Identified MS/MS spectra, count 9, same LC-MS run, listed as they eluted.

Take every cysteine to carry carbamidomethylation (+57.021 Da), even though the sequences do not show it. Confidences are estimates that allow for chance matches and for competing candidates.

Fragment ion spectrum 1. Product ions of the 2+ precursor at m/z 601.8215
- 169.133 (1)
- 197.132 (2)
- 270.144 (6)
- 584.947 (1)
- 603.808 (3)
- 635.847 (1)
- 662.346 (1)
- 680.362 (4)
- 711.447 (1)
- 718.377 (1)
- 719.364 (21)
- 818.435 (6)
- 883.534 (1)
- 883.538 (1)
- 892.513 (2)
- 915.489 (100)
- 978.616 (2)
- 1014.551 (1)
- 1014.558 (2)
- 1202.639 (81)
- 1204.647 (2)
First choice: STVPVGTGDTLR
Estimated confidence: 90%
Monoisotopic mass: 1201.6303 Da
Matched peaks: b3-18 at 270.144, y6 at 662.346, y7 at 719.364, y8 at 818.435, y9 at 915.489, y10 at 1014.558, parent at 1202.639

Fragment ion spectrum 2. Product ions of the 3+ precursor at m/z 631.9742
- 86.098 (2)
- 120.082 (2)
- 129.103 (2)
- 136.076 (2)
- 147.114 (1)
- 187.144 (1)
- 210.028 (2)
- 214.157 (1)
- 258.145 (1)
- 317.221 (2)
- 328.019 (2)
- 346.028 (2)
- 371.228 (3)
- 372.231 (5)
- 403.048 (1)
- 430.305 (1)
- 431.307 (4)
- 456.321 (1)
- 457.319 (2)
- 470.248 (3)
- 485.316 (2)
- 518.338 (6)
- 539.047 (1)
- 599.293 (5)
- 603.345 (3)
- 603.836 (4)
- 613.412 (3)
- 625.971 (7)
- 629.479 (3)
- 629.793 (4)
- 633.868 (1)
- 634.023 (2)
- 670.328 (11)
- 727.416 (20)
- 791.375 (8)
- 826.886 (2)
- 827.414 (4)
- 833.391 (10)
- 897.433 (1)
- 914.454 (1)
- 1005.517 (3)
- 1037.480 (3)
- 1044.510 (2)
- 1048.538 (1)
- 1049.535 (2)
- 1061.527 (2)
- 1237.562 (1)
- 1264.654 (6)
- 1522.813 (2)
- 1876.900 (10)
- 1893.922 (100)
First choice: QLSKAEAEGFYAEHSAR
Estimated confidence: 99%
Monoisotopic mass: 1892.9017 Da
Matched peaks: imm. L/I at 86.098, imm. F at 120.082, imm. Y at 136.076, a2 at 214.157, y4 at 470.248, y5 at 599.293, parent-18(3+) at 625.971, y6 at 670.328, y15(2+) at 826.886, y7 at 833.391, b9-17 at 897.433, b9 at 914.454, y9 at 1037.480, b10-17 at 1044.510, b10 at 1061.527, y11 at 1237.562, parent at 1893.922

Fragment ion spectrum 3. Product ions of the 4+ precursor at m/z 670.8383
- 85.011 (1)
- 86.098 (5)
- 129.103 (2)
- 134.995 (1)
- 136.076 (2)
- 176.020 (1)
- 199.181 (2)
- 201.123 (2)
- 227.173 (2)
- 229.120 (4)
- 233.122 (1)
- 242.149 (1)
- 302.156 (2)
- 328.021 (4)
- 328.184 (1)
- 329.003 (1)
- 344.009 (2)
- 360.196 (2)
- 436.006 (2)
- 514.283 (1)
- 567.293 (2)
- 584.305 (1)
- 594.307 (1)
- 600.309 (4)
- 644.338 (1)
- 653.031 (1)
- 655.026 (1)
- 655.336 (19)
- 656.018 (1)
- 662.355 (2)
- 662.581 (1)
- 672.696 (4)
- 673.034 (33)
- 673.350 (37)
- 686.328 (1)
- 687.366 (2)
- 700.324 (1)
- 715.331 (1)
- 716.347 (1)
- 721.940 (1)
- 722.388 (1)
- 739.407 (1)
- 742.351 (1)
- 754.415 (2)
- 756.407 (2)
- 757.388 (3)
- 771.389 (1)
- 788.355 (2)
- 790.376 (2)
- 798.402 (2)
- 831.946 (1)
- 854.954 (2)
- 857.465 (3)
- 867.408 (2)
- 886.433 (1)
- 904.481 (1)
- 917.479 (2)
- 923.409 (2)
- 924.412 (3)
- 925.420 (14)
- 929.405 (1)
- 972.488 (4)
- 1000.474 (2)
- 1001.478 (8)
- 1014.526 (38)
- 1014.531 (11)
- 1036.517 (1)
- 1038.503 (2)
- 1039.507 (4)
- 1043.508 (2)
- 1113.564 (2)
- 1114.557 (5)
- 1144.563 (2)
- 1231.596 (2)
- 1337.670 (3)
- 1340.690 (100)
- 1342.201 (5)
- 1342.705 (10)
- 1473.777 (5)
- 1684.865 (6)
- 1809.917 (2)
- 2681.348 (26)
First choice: ACKEEGIKTVAVYSTADTELMHVK
Estimated confidence: 90%
Monoisotopic mass: 2679.3248 Da
Matched peaks: imm. L/I at 86.098, y1-18 at 129.103, imm. Y at 136.076, y4 at 514.283, b11(2+) at 594.307, y6 at 756.407, b7 at 788.355, y7 at 857.465, y8 at 972.488, b9-17 at 1000.474, y9 at 1043.508, y10 at 1144.563, y11 at 1231.596

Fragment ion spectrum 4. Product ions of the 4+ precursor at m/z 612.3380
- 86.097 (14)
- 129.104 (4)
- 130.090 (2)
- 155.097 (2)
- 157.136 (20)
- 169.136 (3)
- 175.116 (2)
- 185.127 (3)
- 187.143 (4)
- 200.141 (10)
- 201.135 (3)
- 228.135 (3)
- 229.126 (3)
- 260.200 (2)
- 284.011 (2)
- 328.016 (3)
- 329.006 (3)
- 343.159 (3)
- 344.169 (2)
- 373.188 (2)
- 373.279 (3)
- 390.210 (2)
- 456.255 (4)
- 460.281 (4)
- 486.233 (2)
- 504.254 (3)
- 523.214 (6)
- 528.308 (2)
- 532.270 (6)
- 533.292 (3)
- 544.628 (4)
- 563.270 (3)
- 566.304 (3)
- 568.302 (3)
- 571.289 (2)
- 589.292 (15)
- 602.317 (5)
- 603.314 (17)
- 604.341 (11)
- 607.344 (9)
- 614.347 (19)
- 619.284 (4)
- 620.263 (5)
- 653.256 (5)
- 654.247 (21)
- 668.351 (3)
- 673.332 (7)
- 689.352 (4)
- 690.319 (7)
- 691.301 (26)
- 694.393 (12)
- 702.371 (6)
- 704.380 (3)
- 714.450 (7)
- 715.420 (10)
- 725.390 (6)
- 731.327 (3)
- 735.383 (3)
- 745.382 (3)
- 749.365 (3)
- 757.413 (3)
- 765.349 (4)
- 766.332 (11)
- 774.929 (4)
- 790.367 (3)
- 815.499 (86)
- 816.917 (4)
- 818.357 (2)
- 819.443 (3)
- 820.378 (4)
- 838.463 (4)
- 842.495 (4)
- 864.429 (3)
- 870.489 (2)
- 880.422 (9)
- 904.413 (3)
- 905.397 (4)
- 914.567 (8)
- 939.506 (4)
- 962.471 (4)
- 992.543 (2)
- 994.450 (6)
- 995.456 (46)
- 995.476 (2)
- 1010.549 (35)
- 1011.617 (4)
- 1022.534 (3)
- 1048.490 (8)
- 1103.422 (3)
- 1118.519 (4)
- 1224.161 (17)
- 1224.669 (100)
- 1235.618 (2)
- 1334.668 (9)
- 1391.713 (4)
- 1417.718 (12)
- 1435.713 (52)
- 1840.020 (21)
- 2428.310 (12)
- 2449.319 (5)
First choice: GKDESRPPQPIETPVTNNIILK
Estimated confidence: 90%
Monoisotopic mass: 2445.3227 Da
Matched peaks: imm. L/I at 86.097, y1-18 at 129.104, y3(2+) at 187.143, y2 at 260.200, y3 at 373.279, b11(2+) at 603.314, b6 at 673.332, y6 at 714.450, y7 at 815.499, y8 at 914.567, b9 at 995.476, y9 at 1011.617, y11-17 at 1224.669, b12 at 1334.668, b13-18 at 1417.718, b13 at 1435.713

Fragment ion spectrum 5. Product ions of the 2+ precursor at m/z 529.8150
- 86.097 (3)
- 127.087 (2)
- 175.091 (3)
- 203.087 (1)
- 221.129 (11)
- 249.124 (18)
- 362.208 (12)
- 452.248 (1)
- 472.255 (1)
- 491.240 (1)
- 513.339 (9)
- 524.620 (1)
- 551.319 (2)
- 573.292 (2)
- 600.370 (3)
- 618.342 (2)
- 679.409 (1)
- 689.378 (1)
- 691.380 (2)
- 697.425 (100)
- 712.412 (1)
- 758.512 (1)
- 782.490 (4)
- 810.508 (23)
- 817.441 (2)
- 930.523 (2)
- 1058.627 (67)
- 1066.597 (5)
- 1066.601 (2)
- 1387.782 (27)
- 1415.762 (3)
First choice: TFIPSPGLVK
Estimated confidence: 90%
Monoisotopic mass: 1057.6172 Da
Matched peaks: imm. L/I at 86.097, a2 at 221.129, b2 at 249.124, b3 at 362.208, internal PSPGL at 452.248, y5 at 513.339, internal PSPGLV at 551.319, y6 at 600.370, y7-18 at 679.409, y7 at 697.425, y8 at 810.508, parent at 1058.627

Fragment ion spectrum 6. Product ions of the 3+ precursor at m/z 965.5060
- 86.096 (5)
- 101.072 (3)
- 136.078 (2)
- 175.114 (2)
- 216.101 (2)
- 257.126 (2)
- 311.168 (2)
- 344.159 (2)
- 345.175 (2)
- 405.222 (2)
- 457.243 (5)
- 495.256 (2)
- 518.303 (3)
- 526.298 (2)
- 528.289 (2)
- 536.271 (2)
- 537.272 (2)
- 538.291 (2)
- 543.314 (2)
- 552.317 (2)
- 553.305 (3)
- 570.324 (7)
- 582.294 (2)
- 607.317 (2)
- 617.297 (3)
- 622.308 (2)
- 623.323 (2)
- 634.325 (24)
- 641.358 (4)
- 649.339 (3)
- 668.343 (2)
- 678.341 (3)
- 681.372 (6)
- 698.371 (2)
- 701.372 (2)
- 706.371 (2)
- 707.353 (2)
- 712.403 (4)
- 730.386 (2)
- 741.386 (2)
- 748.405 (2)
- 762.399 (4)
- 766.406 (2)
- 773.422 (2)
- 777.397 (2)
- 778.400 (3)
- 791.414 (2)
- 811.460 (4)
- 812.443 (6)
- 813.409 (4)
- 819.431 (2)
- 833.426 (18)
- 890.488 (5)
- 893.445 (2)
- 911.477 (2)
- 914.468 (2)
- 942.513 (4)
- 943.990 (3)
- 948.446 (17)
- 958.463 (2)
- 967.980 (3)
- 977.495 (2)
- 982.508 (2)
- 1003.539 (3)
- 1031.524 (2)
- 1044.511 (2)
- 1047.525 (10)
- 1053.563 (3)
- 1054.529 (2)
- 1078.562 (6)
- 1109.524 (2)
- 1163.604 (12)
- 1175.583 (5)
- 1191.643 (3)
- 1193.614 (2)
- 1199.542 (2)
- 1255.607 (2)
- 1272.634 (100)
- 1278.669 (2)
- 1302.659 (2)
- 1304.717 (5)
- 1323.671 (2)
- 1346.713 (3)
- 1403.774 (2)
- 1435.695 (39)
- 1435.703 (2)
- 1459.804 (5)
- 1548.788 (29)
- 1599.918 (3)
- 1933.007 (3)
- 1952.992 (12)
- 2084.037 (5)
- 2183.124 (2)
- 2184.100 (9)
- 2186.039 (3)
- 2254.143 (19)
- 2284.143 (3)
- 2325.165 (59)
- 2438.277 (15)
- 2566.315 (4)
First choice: LSQQLAAVMPAHVIYPQVDAQPAGFSR
Estimated confidence: 99%
Monoisotopic mass: 2893.4909 Da
Matched peaks: imm. L/I at 86.096, imm. Q at 101.072, imm. Y at 136.078, internal QQ at 257.126, b3-18 at 311.168, internal SQQ at 344.159, internal PAHV at 405.222, b4 at 457.243, y5 at 537.272, b5-18 at 552.317, b5-17 at 553.305, b5 at 570.324, y6-17 at 617.297, y6 at 634.325, b6 at 641.358, internal PAHVIY at 681.372, b7 at 712.403, y7 at 762.399, b8 at 811.460, y8 at 833.426, b9 at 942.513, y9 at 948.446, y18-18(2+) at 967.980, b19(2+) at 1031.524, y10 at 1047.525, y11 at 1175.583, y12-17 at 1255.607, y12 at 1272.634, b13 at 1346.713, y13 at 1435.695, b14 at 1459.804, y14 at 1548.788, y18 at 1952.992, y19 at 2084.037, y20 at 2183.124, y21 at 2254.143, y22 at 2325.165, y23 at 2438.277, y24 at 2566.315

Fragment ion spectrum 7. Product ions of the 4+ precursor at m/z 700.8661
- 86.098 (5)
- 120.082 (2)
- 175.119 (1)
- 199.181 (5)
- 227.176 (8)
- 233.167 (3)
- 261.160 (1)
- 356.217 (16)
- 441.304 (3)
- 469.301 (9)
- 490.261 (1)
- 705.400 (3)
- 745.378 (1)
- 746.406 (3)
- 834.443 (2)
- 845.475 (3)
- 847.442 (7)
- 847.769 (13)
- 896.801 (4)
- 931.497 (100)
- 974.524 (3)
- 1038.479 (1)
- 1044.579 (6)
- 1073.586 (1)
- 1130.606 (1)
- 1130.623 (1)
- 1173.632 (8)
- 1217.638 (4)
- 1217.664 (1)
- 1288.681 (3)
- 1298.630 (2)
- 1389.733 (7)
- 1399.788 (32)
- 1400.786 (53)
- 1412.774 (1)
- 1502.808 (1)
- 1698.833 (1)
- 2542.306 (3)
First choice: LFGSIGTHDIADALTASGVEVQKSEVR
Estimated confidence: 90%
Monoisotopic mass: 2799.4403 Da
Matched peaks: imm. L/I at 86.098, imm. F at 120.082, y1 at 175.119, a2 at 233.167, b2 at 261.160, y4 at 490.261, y6 at 746.406, y7 at 845.475, y25(3+) at 847.442, y25(3+) iso1 at 847.769, y8 at 974.524, y9 at 1073.586, y10 at 1130.623, y11 at 1217.638, y12 at 1288.681, b13 at 1298.630, y13 at 1389.733, y14 at 1502.808
Another precursor seems to contribute: LLEIPEGFVVQR [z=2] - b2 at 227.176, b3 at 356.217, b4 at 469.301, y6 at 705.400, y7 at 834.443, y8 at 931.497, y9 at 1044.579

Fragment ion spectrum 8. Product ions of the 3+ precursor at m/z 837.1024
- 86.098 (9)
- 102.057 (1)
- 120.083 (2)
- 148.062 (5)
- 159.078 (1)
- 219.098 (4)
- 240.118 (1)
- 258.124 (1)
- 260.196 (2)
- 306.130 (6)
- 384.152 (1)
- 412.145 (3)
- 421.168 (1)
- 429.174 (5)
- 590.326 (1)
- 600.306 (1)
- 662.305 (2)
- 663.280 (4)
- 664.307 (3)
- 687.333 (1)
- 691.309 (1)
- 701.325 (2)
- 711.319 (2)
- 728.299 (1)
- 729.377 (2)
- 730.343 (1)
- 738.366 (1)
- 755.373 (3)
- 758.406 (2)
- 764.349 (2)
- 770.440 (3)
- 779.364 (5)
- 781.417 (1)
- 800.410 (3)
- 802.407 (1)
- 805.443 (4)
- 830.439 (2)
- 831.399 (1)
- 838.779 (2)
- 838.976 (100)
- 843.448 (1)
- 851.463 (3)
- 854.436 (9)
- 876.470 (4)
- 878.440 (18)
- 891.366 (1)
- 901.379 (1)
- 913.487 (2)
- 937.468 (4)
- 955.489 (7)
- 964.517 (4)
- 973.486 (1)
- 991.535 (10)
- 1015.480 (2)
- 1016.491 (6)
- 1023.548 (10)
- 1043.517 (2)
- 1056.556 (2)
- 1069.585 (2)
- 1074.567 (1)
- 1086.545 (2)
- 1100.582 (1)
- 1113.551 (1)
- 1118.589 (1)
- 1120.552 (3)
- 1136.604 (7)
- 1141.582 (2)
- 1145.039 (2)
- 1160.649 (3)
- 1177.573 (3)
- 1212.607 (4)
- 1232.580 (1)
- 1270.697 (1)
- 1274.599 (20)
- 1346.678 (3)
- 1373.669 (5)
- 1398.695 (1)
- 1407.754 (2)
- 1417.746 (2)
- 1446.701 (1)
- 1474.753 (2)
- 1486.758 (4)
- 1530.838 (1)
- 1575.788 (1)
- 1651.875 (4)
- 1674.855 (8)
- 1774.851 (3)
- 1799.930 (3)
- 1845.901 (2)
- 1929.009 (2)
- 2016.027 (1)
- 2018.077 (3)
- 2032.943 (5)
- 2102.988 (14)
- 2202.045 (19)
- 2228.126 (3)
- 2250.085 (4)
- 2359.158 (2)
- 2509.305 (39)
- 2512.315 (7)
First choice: (pyro)-QTDRGTLVTFGDVLFATNKSDLK
Estimated confidence: 90%
Monoisotopic mass: 2508.2860 Da
Matched peaks: imm. L/I at 86.098, imm. F at 120.083, y2 at 260.196, b13(2+) at 687.333, b7 at 755.373, y7 at 805.443, b8 at 854.436, y8 at 876.470, b9-18 at 937.468, b9 at 955.489, y9 at 1023.548, b11-18 at 1141.582, b12 at 1274.599, b13 at 1373.669, y13 at 1407.754, b14 at 1486.758, b21 at 2250.085, parent at 2509.305

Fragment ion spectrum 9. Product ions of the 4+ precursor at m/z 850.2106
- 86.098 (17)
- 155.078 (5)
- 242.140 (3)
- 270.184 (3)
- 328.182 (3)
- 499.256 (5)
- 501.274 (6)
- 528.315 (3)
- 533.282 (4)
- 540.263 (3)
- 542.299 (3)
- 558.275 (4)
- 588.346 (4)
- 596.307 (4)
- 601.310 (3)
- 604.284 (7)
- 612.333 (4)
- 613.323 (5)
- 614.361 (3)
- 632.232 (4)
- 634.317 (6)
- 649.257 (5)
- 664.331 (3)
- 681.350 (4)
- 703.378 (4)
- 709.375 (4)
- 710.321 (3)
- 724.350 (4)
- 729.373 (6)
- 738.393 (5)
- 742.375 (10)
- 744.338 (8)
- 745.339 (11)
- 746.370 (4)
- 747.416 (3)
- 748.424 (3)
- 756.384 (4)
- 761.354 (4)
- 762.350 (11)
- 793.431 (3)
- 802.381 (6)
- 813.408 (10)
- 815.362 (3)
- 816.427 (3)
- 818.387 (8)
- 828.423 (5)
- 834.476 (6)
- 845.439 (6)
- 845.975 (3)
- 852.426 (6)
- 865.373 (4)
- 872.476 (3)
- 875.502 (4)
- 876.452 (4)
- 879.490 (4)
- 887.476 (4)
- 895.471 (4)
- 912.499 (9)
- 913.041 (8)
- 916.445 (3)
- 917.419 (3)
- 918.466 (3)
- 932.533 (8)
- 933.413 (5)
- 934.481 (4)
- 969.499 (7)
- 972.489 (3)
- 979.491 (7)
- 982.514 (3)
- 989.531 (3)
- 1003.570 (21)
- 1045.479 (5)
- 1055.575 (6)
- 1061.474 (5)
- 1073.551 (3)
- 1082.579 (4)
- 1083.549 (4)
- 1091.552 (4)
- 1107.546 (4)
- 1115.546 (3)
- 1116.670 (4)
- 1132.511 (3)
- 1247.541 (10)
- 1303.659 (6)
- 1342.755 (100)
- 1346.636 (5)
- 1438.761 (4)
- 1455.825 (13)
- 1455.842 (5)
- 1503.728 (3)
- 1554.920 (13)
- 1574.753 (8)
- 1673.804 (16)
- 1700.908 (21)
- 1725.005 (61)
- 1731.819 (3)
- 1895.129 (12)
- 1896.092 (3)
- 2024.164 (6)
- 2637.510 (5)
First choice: SATQNM(ox)IPSKTGAAEAVGLVLPELAGKLTGMAVR
Estimated confidence: 90%
Monoisotopic mass: 3396.8109 Da
Matched peaks: imm. L/I at 86.098, internal VGL at 270.184, y5 at 533.282, b6-17 at 632.232, b6 at 649.257, b7-18 at 744.338, y7 at 747.416, b7 at 762.350, b17-18(2+) at 828.423, y8 at 875.502, y27(3+) at 879.490, y9 at 932.533, y10 at 1003.570, y11 at 1116.670, y13 at 1342.755, y14 at 1455.842, b15 at 1503.728, y15 at 1554.920, b16 at 1574.753, b17 at 1673.804, y17 at 1725.005, y19 at 1895.129, y20 at 2024.164

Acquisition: The sample was taken from Pseudomonas fluorescens. The sample: material: cells; medium: BHI broth; time: 24 h growth; extract: whole-cell lysate, tryptic digest. Digestion of the proteins employed trypsin. Data were collected on TripleTOF 6600.